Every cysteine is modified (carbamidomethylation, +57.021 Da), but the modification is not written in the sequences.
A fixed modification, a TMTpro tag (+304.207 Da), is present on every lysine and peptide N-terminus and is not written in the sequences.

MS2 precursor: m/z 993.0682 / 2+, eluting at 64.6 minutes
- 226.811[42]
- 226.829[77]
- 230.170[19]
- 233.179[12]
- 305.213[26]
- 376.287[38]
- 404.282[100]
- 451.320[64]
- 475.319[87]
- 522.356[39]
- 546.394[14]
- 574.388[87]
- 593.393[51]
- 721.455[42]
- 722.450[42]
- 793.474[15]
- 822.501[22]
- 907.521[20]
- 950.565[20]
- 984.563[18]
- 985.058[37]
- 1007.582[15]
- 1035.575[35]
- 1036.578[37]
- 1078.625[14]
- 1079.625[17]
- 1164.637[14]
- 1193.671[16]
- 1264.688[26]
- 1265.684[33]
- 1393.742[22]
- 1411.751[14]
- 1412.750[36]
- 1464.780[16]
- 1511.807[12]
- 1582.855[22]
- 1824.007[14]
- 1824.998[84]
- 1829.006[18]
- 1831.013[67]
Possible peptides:
1) VAVFTQGANAEAAK (confidence 99%)
Formula: C76[13C]14H147N19[15N]4O26 | Intensity explained: 64% | Bond coverage: 12 of 13 | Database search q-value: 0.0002
Ions assigned: 404.282 (b1), 475.319 (b2), 574.388 (b3), 451.320 (y1), 593.393 (y3), 721.455 (b4), 522.356 (y2), 376.287 (a1), 985.058 (precursor-17^2+i), 1036.578 (y8+i), 1035.575 (y8), 1265.684 (y10+i), 1264.688 (y10), 305.213 (cleaved tag), 1393.742 (y11-18), 822.501 (b5), 907.521 (y6), 950.565 (b6), 984.563 (precursor-17^2), 1079.625 (b8+i), 1007.582 (b7), 793.474 (y5), 1078.625 (b8), 1411.751 (y11), 546.394 (a3)

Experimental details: The proteins had been digested by trypsin. The measurements were made on Orbitrap Fusion Lumos.